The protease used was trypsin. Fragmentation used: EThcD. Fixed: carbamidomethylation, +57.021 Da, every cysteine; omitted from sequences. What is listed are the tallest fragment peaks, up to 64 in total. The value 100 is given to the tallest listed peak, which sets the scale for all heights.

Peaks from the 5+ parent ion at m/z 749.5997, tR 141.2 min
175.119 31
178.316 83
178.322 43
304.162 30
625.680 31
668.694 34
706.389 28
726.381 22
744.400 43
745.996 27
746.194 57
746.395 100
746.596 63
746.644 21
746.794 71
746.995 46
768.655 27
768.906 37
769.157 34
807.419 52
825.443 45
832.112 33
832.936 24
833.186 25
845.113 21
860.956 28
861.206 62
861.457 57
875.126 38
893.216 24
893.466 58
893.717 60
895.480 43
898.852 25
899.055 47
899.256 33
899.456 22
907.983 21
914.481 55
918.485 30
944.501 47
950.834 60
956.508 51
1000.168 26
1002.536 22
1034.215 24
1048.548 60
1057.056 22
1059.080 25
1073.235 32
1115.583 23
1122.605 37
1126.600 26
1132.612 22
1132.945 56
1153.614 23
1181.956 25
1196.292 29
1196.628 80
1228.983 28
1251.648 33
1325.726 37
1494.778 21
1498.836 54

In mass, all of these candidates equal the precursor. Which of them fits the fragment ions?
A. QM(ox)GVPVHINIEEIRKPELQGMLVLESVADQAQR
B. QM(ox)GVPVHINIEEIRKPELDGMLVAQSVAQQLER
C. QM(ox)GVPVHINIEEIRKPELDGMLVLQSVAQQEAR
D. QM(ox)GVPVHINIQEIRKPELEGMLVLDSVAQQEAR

QM(ox)GVPVHINIEEIRKPELDGMLVAQSVAQQLER (B). The b, y, c and z ions that match come to 19 for A, 26 for B, 21 for C and 9 for D.

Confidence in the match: 0.99
Fragment annotation:
175.119	y(1)
304.162	y(2)
625.680	c(16)+++
668.694	c(17)+++
706.389	c(18)+++
744.400	y(6)
745.996	p-H2O^5
746.194	p-NH3^5
746.395	p-NH3^5 13C
746.596	p-NH3^5 13C2
746.794	p-NH3^5 13C3
807.419	c(21)+++
825.443	c(14)++
832.112	z(22)+++
845.113	c(22)+++
875.126	z(23)+++
895.480	c(8)
914.481	z(8)
944.501	c(25)+++
950.834	z(25)+++
1002.536	c(17)++
1034.215	z(27)+++
1048.548	z(19)++
1059.080	c(18)++
1115.583	c(30)+++
1122.605	c(10)
1126.600	z(20)++
1132.612	z(30)+++
1132.945	z(30)+++ 13C
1196.292	c(32)+++
1196.628	c(32)+++ 13C
1251.648	c(11)
1325.726	z(12)